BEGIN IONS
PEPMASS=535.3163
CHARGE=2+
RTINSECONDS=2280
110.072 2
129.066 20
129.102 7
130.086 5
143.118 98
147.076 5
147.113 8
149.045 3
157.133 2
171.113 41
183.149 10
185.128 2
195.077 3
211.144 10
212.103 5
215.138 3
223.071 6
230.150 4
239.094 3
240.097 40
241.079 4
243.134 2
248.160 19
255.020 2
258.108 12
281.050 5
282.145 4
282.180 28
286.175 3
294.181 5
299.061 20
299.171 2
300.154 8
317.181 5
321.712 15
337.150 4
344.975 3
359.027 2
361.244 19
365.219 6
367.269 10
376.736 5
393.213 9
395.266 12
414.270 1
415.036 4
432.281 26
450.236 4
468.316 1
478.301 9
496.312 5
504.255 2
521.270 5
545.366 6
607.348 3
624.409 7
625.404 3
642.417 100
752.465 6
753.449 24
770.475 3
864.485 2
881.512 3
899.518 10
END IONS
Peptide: GLEQPLALTK - confident, 99%
PTMs: none | Calculated mass: 1068.6179 Da | Mass error: +0.1 ppm | Explained intensity: 78% | Protein match: Transcription cofactor vestigial-like protein 4 (VGLL4, Q14135) | Location: 128-137 | Taxon: Homo sapiens | Observed mass: 1068.618 Da | Order not shown by the fragments: G1-L2
Peaks accounted for: {"y(6)": 642.42, "a(2)": 143.12, "b(2)": 171.11, "EQ-H2O internal": 240.10, "PLA internal": 282.18, "y(4)": 432.28, "y(7)-NH3": 753.45, "y(2)": 248.16, "y(3)": 361.24, "y(6)++": 321.71, "EQ internal": 258.11, "PLAL internal": 395.27, "PL-CO internal": 183.15, "PL internal": 211.14, "y(8)": 899.52, "y(1)": 147.11, "b(3)": 300.15, "y(1)-H2O": 129.10, "y(6)-H2O": 624.41, "y(5)": 545.37, "y(7)-H2O": 752.47, "PLALT internal": 496.31, "y(7)-H2O++": 376.74, "y(1)-NH3": 130.09, "y(2)-H2O": 230.15, "b(3)-H2O": 282.15, "y(8)-H2O": 881.51, "y(7)": 770.48, "LT internal": 215.14, "ALT internal": 286.18, "LA-CO internal": 157.13, "LA internal": 185.13, "LE internal": 243.13, "y(4)-H2O": 414.27}

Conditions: Sample species: Homo sapiens. Fragmentation: HCD.